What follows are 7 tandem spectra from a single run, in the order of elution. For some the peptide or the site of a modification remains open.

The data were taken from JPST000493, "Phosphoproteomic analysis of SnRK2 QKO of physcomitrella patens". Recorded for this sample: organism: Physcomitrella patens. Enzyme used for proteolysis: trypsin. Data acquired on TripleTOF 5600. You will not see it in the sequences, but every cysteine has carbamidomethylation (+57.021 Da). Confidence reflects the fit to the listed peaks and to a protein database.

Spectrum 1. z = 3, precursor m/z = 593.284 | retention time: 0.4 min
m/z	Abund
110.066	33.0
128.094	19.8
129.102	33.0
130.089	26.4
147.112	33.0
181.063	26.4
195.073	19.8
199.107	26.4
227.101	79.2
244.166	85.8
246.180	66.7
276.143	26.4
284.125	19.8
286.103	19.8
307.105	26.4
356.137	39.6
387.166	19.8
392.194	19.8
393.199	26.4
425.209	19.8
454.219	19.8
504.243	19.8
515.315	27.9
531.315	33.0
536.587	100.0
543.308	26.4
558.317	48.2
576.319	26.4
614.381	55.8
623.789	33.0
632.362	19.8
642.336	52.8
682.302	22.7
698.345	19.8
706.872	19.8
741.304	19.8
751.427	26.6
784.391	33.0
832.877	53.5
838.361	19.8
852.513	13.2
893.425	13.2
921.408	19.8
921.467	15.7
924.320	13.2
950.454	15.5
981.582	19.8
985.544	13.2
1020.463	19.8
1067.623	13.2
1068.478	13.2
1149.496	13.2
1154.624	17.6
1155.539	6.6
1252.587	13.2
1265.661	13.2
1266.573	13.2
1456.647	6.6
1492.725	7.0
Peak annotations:
147.112 y1 +K
246.180 y2 +V
425.209 y7²⁺
950.454 y8 +T
1252.587 y12
832.877 y16²⁺
129.102 y1-H2O
130.089 y1-NH3
515.315 y5-H3PO4
614.381 y6-H3PO4
1154.624 y12-H3PO4
642.336 y13-H3PO4²⁺
682.302 b7-H2O
284.125 GPE internal
Suggested sequence: LGPEESSGATHVS(+79.97)TVVK (prob. 80%); else LGPEESSGATHVST(+79.97)VVK (prob. 20%)
The doubt is over which residue is modified.

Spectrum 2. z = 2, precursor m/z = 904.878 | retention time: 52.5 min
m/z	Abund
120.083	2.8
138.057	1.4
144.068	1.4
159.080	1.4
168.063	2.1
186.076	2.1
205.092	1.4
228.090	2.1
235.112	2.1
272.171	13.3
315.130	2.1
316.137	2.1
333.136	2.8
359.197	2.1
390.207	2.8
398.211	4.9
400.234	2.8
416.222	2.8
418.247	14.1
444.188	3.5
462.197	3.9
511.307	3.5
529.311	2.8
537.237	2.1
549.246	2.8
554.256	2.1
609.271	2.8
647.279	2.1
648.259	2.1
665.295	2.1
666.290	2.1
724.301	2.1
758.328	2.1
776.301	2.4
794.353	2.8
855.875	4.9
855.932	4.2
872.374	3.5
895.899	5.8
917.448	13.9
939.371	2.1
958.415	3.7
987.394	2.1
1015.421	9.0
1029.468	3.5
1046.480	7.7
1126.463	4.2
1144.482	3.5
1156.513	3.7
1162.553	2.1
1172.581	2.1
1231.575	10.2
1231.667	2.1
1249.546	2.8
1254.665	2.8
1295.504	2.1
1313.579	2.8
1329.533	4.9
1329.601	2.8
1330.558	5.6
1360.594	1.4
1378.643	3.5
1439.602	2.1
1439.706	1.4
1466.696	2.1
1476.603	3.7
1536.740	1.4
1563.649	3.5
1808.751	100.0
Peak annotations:
272.171 y2 +PR
609.271 y5 +LGS(+79.97)
724.301 y6 +D
958.415 y8 +SF
1015.421 y9 +G
1144.482 y10 +E
1329.533 y12 +GQ
1476.603 y13 +F
1563.649 y14 +S
333.136 b4
537.237 b6 +FG
665.295 b7 +Q
1313.579 b13
398.211 y4-H3PO4
511.307 y5-H3PO4
917.448 y9-H3PO4
1046.480 y10-H3PO4
1126.463 y10-H2O
1231.575 y12-H3PO4
1378.643 y13-H3PO4
315.130 b4-H2O
462.197 b5-H2O
647.279 b7-H2O
648.259 b7-NH3
1439.602 b15-H3PO4
855.875 p-H3PO4²⁺
1808.751 p
120.083 imm(F)
Suggested sequence: SSASFGQEGSFDLGS(+79.97)PR (prob. 98%)
Elemental formula: C73H110N21O31P; Matched intensity: 66%

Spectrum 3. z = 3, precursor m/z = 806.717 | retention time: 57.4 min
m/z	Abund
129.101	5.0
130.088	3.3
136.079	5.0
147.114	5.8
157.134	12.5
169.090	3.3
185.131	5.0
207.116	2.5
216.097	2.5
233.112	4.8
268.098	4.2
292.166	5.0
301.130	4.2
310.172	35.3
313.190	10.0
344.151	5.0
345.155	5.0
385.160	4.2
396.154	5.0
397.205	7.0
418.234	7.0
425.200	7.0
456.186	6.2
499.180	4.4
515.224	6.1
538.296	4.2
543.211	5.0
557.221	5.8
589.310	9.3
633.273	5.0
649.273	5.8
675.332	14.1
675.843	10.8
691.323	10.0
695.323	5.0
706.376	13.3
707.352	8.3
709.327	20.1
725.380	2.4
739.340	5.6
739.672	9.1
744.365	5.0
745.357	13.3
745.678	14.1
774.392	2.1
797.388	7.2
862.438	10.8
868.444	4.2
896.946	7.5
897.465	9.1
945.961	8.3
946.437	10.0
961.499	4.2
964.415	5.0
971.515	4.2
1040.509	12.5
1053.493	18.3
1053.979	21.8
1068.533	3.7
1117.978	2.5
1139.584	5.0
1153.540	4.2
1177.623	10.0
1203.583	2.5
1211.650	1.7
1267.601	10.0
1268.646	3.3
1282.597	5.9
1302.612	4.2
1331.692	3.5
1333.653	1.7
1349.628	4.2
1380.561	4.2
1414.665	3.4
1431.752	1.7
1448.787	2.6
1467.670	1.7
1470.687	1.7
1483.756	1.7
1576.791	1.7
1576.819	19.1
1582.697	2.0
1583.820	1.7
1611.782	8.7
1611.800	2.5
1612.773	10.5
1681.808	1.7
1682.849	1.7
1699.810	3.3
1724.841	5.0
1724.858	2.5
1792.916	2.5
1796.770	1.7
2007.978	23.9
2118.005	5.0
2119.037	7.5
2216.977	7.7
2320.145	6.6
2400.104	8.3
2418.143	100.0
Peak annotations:
147.114 y1 +K
310.172 y2 +Y
425.200 y3 +D
538.296 y4 +L
706.376 y6 +PA
1177.623 y10
589.310 y10²⁺
675.332 y12²⁺ +GD
1576.791 y15 +GAV
862.438 y16²⁺ +F
1053.493 y19²⁺ +SQS(+79.97)
185.131 b2 +AL
313.190 b3 +Q
129.101 y1-H2O
130.088 y1-NH3
292.166 y2-H2O
1792.916 y17-H3PO4
896.946 y17-H3PO4²⁺
2007.978 y19-H3PO4
2216.977 y20-NH3
1068.533 y20-H3PO4²⁺
744.365 b7-H3PO4
1414.665 b14-H3PO4
157.134 a2
2418.143 p
Suggested sequence: ALQSQS(+79.97)FGAVGDDRVTPALDYK (prob. 95%)
Elemental formula: C102H161N28O38P; Matched intensity: 43%

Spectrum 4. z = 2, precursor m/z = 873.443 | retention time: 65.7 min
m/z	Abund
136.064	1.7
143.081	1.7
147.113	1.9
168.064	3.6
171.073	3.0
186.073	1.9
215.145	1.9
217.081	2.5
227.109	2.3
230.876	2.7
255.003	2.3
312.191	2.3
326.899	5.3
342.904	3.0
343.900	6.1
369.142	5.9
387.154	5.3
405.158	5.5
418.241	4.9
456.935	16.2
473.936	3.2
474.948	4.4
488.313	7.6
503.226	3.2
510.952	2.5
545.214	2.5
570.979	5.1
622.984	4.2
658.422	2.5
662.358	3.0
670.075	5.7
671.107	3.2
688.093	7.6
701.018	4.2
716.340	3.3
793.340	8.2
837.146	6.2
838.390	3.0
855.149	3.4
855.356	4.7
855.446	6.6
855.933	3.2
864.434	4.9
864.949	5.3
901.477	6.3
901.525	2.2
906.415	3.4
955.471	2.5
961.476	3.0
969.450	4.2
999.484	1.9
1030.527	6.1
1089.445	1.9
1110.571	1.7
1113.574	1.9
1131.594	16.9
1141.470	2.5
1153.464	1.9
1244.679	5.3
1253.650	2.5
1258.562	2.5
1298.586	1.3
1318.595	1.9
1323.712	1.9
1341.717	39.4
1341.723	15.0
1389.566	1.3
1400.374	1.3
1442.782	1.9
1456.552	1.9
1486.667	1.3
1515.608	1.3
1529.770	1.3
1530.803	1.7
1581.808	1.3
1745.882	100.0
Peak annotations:
147.113 y1 +K
488.313 y4 +DLI
658.422 y6 +AV
1030.527 y9 +ENE
1131.594 y10 +T
1244.679 y11 +L
1341.723 y12 +P
1442.782 y13 +T
217.081 b2 +ES
405.158 b4 +ST
716.340 b7 +PLT
1258.562 b12
1486.667 b14 +DL
1113.574 y10-H2O
1323.712 y12-H2O
662.358 y12-H2O²⁺
387.154 b4-H2O
864.434 p-H2O²⁺
1745.882 p
312.191 TPL internal
Suggested sequence: ESSTPLTENEAVDLIK (prob. 99%)
Elemental formula: C74H124N18O30; Matched intensity: 45%; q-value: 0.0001

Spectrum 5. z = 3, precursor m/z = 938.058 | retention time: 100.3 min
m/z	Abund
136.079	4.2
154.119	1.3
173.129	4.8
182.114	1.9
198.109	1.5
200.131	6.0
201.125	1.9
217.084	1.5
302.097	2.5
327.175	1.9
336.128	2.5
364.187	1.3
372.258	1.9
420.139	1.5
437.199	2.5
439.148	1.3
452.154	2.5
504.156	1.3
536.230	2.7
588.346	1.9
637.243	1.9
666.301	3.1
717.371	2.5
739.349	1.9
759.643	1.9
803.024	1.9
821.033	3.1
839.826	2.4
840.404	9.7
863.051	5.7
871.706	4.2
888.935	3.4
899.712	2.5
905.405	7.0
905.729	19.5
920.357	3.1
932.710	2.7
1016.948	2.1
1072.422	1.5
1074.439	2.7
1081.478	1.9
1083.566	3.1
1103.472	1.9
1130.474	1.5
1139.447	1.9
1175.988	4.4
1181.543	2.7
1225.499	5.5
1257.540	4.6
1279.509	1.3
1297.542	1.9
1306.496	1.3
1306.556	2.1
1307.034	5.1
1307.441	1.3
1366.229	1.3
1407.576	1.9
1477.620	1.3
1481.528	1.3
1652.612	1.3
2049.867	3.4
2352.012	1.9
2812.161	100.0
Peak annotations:
372.258 y3 +KPK
717.371 y6 +ESE
666.301 y11²⁺
1074.439 y18²⁺
1306.496 y22²⁺
201.125 b2 +SL
364.187 b3 +Y
536.230 b5 +GD
1481.528 b13
2049.867 y18-H3PO4
1175.988 y21-H3PO4²⁺
1257.540 y22-H3PO4²⁺
173.129 a2
905.405 p-H3PO4³⁺
Suggested sequence: SLYGDEGYGS(+79.97)RTDNNQEEESEKPK (prob. 55%); else SLYGDEGYGSRT(+79.97)DNNQEEESEKPK (prob. 25%)
The doubt is over which residue is modified.

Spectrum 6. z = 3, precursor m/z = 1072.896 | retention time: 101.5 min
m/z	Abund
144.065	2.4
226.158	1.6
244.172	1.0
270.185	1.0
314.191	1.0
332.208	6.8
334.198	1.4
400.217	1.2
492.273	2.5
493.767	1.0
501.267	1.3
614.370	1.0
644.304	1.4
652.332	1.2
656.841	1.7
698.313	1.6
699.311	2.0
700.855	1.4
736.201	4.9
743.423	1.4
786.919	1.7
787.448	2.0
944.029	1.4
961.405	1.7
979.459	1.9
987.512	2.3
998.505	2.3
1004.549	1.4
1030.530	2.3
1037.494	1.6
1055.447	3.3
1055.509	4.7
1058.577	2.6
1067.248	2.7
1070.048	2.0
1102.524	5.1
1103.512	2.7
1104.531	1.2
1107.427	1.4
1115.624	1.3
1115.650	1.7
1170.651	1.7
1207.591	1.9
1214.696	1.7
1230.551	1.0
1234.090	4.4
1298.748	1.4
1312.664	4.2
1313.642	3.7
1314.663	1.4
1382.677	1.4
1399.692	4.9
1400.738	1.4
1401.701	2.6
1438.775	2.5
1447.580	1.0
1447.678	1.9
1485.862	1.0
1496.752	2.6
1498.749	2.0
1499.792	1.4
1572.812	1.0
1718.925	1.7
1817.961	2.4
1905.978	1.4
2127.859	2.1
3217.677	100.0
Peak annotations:
698.313 y6
1102.524 y10
1312.664 y12 +PL
656.841 y12²⁺
1399.692 y13 +S
1498.749 y14 +V
226.158 b2 +KP
614.370 b12²⁺
1298.748 b13 +A
1718.925 b17
1817.961 b18 +V
400.217 y4-H3PO4
1004.549 y10-H3PO4
1214.696 y12-H3PO4
1382.677 y13-NH3
Suggested sequence: KPPPVTPPTQAIAADSFVSPLPGIHSISS(+79.97)PK (prob. 65%); else KPPPVTPPTQAIAADSFVSPLPGIHSIS(+79.97)SPK (prob. 20%); else KPPPVTPPTQAIAADSFVSPLPGIHS(+79.97)ISSPK (prob. 5%)
The doubt is over which residue is modified.

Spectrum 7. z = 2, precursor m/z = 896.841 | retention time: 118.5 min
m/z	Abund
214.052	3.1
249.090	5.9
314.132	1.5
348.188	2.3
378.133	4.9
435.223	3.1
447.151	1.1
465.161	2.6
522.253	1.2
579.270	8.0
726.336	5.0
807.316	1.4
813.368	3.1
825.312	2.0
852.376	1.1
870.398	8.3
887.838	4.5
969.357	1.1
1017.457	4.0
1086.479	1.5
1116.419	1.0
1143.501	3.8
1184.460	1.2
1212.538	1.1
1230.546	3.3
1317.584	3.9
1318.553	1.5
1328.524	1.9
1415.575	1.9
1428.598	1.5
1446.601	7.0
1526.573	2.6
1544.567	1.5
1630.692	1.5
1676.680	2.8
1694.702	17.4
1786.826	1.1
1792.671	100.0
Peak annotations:
348.188 y4
435.223 y5 +S
522.253 y6 +S
579.270 y7 +G
726.336 y8 +F
813.368 y9 +S
870.398 y10 +G
1017.457 y11 +F
1184.460 y12 +S(+79.97)
1328.524 y14 +SG
1415.575 y15 +S
1544.567 y16 +E
249.090 b2 +TM(+15.99)
378.133 b3 +E
465.161 b4 +S
852.376 y10-H2O
1086.479 y12-H3PO4
1143.501 y13-H3PO4
1230.546 y14-H3PO4
1317.584 y15-H3PO4
1446.601 y16-H3PO4
1526.573 y16-H2O
314.132 b3-CH4SO
447.151 b4-H2O
825.312 b8-H3PO4
969.357 b10-H3PO4
1116.419 b11-H3PO4
887.838 p-H2O²⁺
1792.671 p
Suggested sequence: TM(+15.99)ESSGS(+79.97)FGSFGSSGGSK (prob. 98%)
Elemental formula: C69H106N19O33PS; Matched intensity: 86%; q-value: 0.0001